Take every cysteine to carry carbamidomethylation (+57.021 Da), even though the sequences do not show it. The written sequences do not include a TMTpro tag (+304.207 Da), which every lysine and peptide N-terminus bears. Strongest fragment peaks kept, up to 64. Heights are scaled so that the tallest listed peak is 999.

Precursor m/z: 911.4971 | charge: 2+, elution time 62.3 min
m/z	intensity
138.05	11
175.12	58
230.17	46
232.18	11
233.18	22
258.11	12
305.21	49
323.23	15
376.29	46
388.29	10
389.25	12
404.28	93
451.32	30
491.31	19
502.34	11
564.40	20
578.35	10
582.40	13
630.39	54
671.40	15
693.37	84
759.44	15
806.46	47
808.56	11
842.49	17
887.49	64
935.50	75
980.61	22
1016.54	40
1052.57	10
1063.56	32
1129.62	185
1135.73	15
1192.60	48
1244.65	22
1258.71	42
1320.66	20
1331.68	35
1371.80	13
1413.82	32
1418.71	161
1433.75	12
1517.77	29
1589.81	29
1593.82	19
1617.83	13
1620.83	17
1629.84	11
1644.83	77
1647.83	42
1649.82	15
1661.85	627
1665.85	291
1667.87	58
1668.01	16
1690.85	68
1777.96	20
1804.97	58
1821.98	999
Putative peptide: VSSDLEQEQLTIR (very high)
PTMs: only the fixed ones
Chemical formula: C71[13C]7H133N19[15N]2O28
Calculated mass: 1820.9804 Da
Precursor mass error: -0.4 ppm
Bond coverage: 11 of 12
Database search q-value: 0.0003
From protein: Reticulon-3 (Rtn3, Q6RJR6)
Observed mass: 1820.980 Da
Peak identities:
m/z 175.12: y1 +R
m/z 389.25: y3 +TI
m/z 502.34: y4 +L
m/z 630.39: y5 +Q
m/z 759.44: y6 +E
m/z 887.49: y7 +Q
m/z 1016.54: y8 +E
m/z 1129.62: y9 +L
m/z 1244.65: y10 +D
m/z 1331.68: y11 +S
m/z 1418.71: y12 +S
m/z 404.28: b1 +V
m/z 491.31: b2 +S
m/z 578.35: b3 +S
m/z 693.37: b4 +D
m/z 806.46: b5 +L
m/z 935.50: b6 +E
m/z 1063.56: b7 +Q
m/z 1192.60: b8 +E
m/z 1320.66: b9 +Q
m/z 1433.75: b10 +L
m/z 1517.77: b11-NH3
m/z 376.29: a1
m/z 1821.98: precursor
m/z 305.21: cleaved tag

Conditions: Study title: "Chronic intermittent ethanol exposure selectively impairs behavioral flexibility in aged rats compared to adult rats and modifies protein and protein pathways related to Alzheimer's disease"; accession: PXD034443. Sample from Rattus norvegicus. Experimental condition: material: hippocampus; time: aged (70 weeks old at start); tmt mix: ethanol gavage and water gavage rats; fraction: 13. Protease for the digest: trypsin. The instrument was Q Exactive HF.